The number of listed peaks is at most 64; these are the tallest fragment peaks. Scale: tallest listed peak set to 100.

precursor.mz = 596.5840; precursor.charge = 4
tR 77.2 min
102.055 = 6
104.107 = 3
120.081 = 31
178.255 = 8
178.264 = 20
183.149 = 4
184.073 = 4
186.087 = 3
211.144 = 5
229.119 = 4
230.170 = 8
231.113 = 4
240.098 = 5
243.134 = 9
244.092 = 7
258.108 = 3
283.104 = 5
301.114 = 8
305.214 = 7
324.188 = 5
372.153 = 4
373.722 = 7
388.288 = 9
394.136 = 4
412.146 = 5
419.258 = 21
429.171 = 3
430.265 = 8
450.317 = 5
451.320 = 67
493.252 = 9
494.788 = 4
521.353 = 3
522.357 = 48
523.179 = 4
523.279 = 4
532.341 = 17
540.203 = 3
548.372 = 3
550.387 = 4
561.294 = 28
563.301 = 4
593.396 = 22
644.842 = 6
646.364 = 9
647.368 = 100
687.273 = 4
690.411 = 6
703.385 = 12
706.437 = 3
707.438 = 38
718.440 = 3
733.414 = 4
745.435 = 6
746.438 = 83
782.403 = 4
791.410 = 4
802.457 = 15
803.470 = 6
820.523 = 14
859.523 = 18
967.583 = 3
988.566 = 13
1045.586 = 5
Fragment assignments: 451.320 = y1 +K[+304.2071], 522.357 = y2 +A, 593.396 = y3 +A, 707.438 = y4 +N, 820.523 = y5 +I, 967.583 = y6 +F, 419.258 = b1 +[+304.2071]-N, 532.341 = b2 +I, 647.368 = b3 +D, 746.438 = b4 +V, 859.523 = b5 +L, 988.566 = b6 +E, 1045.586 = b7 +G, 690.411 = y4-NH3, 718.440 = a4, 186.087 = int NA, 229.119 = int ID, 240.098 = int EQ-H2O, 243.134 = int LE, 244.092 = int NE, 258.108 = int EQ, 283.104 = int EGN-H2O, 301.114 = int EGN, 372.153 = int NEQ, 429.171 = int GNEQ, 102.055 = immonium E, 120.081 = immonium F, 305.214 = whole tag
Sequences that fit: {"[+304.2071]-NIDVLEGNEQFINAAK[+304.2071]": "99%"}
Modified residues: a TMTpro tag on the N-terminus and a TMTpro tag on K16 | Molecular formula: C93[13C]14H173N23[15N]4O33 | Calculated monoisotopic mass: 2382.3040 Da | Error: +1.2 ppm | Protein's organism: Sus scrofa | Cleavage: one end was not made by the enzyme

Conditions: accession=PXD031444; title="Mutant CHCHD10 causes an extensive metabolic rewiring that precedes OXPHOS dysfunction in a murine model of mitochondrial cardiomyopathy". The material is from Mus musculus. Recorded for this sample: material: heart. The protease used was trypsin. MS/MS on Orbitrap Fusion Lumos, fragmentation by HCD.